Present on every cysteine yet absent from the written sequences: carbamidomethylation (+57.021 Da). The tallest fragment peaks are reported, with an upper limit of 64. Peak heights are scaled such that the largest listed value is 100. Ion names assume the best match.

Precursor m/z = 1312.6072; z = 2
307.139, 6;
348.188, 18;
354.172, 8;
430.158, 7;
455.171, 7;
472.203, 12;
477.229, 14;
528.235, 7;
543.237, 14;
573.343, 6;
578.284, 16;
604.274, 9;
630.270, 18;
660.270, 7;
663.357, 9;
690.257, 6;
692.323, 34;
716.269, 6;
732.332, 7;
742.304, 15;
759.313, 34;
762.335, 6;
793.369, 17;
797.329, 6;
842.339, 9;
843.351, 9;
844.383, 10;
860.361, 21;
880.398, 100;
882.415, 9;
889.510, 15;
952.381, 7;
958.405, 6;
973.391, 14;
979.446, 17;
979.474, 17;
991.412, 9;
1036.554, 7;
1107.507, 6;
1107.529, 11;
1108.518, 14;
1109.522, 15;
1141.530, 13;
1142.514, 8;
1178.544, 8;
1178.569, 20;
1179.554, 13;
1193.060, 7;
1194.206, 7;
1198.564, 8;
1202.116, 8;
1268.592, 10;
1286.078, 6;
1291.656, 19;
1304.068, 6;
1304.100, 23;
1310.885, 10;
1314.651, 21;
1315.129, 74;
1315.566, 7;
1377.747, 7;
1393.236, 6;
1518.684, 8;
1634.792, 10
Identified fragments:
348.188 y3
455.171 b4-NH3
472.203 b4
477.229 y4
543.237 b5
578.284 y5
630.270 b6
692.323 y6
742.304 b7-NH3
759.313 b7
793.369 y7
842.339 b8-H2O
843.351 b8-NH3
860.361 b8
880.398 y8
973.391 b9-H2O
979.474 y9
991.412 b9
1107.529 y10
1141.530 y21++
1178.569 y11
1291.656 y12
1304.100 precursor-NH3++
1315.566 b12-H2O
Peptide call: NDLEASETMNDILAQVSTNTENSK
Certainty: 65%
Next best: NDIEASETMNDILAQVSTNTENSK, 35%
The sequence fits with Ile and with Leu.
Neutral mass: 2623.200 Da

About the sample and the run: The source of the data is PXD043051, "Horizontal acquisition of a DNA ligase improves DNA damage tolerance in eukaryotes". The sample derives from Adineta vaga. Recorded for this sample: material: whole animal soluble protein extract. Protease for the digest: trypsin. The instrument in this experiment was timsTOF Pro.